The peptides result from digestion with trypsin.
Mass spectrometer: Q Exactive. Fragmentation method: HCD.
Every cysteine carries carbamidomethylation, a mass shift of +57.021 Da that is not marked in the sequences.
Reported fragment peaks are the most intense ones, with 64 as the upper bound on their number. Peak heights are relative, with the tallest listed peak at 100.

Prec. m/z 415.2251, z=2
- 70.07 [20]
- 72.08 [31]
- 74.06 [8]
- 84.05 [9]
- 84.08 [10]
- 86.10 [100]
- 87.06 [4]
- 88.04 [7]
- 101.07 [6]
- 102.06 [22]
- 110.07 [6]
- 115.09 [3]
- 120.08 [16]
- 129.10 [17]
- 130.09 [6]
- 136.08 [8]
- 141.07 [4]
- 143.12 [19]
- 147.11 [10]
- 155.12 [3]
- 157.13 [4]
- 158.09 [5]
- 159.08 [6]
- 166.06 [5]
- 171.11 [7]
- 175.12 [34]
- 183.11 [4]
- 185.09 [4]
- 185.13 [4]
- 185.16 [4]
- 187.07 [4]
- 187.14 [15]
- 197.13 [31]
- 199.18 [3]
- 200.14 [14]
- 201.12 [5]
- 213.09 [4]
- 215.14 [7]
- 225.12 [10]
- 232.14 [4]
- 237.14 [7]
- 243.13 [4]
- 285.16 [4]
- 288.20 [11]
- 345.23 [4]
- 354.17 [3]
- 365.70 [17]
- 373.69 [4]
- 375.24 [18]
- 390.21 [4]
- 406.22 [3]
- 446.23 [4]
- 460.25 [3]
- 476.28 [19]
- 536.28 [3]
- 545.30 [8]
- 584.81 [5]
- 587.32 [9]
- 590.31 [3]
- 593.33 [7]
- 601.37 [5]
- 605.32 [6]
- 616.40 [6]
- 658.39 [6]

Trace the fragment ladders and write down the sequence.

The precursor sits at m/z 415.2251 with charge 2+, so the neutral mass is 828.436 Da.

y ions in order from the C-terminus, measured from water plus a proton (19.018):
y1 175.12: +156.10 = R
y2 288.20: +113.08 = L/I
y3 375.24: +87.04 = S
y4 476.28: +101.04 = T
y5 605.32: +129.04 = E
From the last y ion to the whole peptide (MH+): 224.12 = a stretch of undetermined residues

b-ion series, N-terminus onward, starting at 1.007 (a proton):
b ion 225.12: +224.11 = a stretch of undetermined residues
b ion 354.17: +129.05 = E

So far the sequence reads (224.11 Da)ETSLR, with masses in place of the unread parts. L stands for leucine or isoleucine, which have the same mass.

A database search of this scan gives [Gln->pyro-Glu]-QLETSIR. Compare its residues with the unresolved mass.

224.11 = [Gln->pyro-Glu]-QL (calculated 224.116)
The peptide's calculated mass is 828.434 Da.

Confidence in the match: confident
What each peak is: 74.06 = immonium T; 84.05 = a1; 86.10 = immonium L/I; 101.07 = immonium Q; 102.06 = immonium E; 158.09 = y1-NH3; 175.12 = y1; 197.13 = a2; 225.12 = b2; 288.20 = y2; 354.17 = b3; 375.24 = y3; 476.28 = y4; 587.32 = y5-H2O; 605.32 = y5